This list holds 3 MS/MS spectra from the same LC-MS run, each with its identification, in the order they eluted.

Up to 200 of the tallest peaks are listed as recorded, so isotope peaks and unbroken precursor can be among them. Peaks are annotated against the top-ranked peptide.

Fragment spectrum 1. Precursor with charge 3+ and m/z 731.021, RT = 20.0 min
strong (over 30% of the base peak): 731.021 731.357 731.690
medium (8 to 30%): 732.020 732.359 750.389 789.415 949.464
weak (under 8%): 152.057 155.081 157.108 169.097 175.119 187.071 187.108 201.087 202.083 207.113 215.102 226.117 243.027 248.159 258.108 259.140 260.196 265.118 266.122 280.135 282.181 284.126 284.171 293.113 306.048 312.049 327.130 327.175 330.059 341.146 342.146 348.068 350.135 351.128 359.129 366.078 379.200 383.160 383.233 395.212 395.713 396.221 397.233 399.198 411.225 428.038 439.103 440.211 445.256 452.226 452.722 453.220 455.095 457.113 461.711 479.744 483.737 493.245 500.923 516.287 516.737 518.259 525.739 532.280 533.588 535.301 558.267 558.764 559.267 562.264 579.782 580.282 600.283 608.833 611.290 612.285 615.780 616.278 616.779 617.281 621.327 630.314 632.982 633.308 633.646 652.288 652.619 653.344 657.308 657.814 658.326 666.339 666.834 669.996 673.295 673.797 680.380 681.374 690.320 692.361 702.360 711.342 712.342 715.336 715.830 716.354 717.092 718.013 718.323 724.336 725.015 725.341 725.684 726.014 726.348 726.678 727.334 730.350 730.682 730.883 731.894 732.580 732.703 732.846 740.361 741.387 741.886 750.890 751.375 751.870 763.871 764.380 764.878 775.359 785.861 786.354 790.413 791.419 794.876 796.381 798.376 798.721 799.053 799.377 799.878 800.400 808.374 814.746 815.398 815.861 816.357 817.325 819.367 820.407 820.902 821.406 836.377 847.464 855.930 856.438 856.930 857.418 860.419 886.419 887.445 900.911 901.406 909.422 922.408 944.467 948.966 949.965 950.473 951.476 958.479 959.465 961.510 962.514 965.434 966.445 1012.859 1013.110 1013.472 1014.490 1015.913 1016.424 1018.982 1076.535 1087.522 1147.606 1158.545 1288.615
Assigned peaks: 157.108 y1-H2O, 175.119 y1, 259.140 y2-NH3, 452.226 b7++, 558.267 b9++, 558.764 b9++ 13C, 559.267 b9++ 13C2, 562.264 b4, 615.780 b10++, 616.278 b10++ 13C, 616.779 b10++ 13C2, 617.281 b10++ 13C3, 673.295 b5-NH3, 690.320 b5, 725.015 parent-H2O+++, 725.341 parent-NH3+++, 731.021 parent+++, 731.357 parent+++ 13C, 731.690 parent+++ 13C2, 732.020 parent+++ 13C3, 751.375 y13++, 815.398 y14++, 847.464 y7, 886.419 b7-NH3, 961.510 y8, 962.514 y8 13C, 1076.535 y9, 1288.615 y11
Sequences that fit:
- RFEEQGRPDDNPEVFVTR [good, 90%]
Elemental formula: C94H143N29O32; Monoisotopic mass: 2190.0454 Da; Source protein: Adenylate kinase (adk, B8H4F5)

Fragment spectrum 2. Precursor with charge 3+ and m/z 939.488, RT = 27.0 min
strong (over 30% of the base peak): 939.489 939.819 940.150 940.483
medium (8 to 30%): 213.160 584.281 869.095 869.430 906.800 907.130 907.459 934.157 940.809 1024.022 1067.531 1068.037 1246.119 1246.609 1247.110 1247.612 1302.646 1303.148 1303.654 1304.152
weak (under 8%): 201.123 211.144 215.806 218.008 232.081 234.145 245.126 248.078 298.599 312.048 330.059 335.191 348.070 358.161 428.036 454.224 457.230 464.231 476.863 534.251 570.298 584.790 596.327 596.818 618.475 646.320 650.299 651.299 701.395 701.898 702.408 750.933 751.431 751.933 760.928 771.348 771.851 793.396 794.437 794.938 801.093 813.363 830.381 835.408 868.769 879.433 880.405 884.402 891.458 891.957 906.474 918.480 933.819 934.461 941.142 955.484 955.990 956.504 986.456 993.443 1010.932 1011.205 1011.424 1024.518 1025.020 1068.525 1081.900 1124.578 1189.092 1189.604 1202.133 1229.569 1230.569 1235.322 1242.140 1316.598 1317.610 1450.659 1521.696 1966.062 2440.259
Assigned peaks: 213.160 b2, 234.145 y2, 335.191 y3, 358.161 internal-IDE, 464.231 y4, 596.327 b10++, 650.299 y6, 651.299 y6 13C, 701.395 b12++, 701.898 b12++ 13C, 750.933 b13++, 751.431 b13++ 13C, 751.933 b13++ 13C2, 794.437 b14++, 794.938 b14++ 13C, 813.363 y7, 868.769 y23+++, 884.402 y8, 891.458 y16++, 891.957 y16++ 13C, 933.819 parent-NH3+++, 934.157 parent-NH3+++ 13C, 939.489 parent+++, 939.819 parent+++ 13C, 940.150 parent+++ 13C2, 940.483 parent+++ 13C3, 955.484 y17++, 955.990 y17++ 13C, 1024.022 y18++, 1024.518 y18++ 13C, 1025.020 y18++ 13C2, 1067.531 y19++, 1068.037 y19++ 13C, 1229.569 y11, 1230.569 y11 13C, 1246.119 y22++, 1302.646 y23++, 1303.148 y23++ 13C, 1303.654 y23++ 13C2, 1304.152 y23++ 13C3, 1316.598 y12, 1317.610 y12 13C
Sequences that fit:
- VLIDELSHQRPLVSPFTAYGEETSK [firm, 99%]
Elemental formula: C126H198N32O41; Monoisotopic mass: 2815.4392 Da; Source protein: Phosphoenolpyruvate carboxylase (ppc, Q9A871)

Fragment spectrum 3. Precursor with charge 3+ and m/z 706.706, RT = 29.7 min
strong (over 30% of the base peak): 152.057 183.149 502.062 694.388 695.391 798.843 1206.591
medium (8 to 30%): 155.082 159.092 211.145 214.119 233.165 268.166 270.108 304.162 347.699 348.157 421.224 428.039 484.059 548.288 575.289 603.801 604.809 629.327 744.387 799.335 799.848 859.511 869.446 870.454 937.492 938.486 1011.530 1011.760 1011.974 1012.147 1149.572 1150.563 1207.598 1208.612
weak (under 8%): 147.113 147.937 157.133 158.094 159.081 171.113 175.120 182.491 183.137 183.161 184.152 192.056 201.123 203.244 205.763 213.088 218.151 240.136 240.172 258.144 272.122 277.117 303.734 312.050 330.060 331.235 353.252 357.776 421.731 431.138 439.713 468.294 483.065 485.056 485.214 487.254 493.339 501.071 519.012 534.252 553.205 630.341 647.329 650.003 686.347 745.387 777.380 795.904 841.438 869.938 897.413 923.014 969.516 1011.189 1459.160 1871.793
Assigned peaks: 147.113 y1, 159.092 immonium W, 171.113 b2, 201.123 y2-NH3, 218.151 y2, 240.172 a3, 268.166 b3, 270.108 internal-GPD, 331.235 y3, 347.699 y6++, 348.157 internal-FEA, 468.294 y4, 487.254 internal-PIFE, 548.288 internal-PEHLA, 575.289 y10++, 603.801 y11++, 629.327 internal-PIFEAA, 650.003 y18+++, 694.388 y6, 695.391 y6 13C, 795.904 y15++, 937.492 y8, 1149.572 y10, 1206.591 y11, 1207.598 y11 13C, 1208.612 y11 13C2
Sequences that fit:
- LGPIFEAAIGPDGWPEHLAK [firm, 99%]
Elemental formula: C100H148N24O27; Monoisotopic mass: 2117.0946 Da; Source protein: Truncated hemoglobin (CCNA_03152, A0A0H3CE28)

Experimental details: The material is from Caulobacter vibrioides NA1000. The study examines three hipBA toxin-antitoxin modules in Caulobacter crescentus and their role in antibiotic persistence and phosphorylation of aminoacyl-tRNA synthetases. These runs are an initial phosphoproteome of unstressed wild-type NA1000 in exponential growth, analysed as strong cation exchange fractions enriched for phosphopeptides. Experimental condition: strain: NA1000; material: cells; genotype: wild type; time: exponential phase; medium: PYE; extract: SCX fraction, IMAC phosphopeptide enrichment. Enzyme: trypsin. These are HCD spectra acquired on Q Exactive.